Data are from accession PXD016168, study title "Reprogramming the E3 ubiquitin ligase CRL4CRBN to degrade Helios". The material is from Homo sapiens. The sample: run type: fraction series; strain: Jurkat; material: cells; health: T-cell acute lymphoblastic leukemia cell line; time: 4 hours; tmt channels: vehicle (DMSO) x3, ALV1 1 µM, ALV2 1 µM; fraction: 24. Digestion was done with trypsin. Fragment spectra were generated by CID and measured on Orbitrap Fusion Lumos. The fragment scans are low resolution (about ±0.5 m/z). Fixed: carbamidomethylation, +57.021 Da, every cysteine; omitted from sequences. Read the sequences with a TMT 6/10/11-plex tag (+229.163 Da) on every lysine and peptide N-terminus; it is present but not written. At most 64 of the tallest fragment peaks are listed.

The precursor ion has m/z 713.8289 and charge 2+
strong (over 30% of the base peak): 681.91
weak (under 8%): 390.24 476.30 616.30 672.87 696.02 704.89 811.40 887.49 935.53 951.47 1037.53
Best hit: MDM(+15.99)TSPEQSR
Certainty: 80%
Not ruled out: M(+15.99)DMTSPEQSR (10%)
The site of the modification is ambiguous.
Protein: Chromosome alignment-maintaining phosphoprotein 1 (CHAMP1, Q96JM3) | Taxon: Homo sapiens | Measured neutral mass: 1425.643 Da
Marked peaks, taking the likeliest candidate:
390.24  y_3
476.30  b_2
811.40  b_5
1037.53  b_7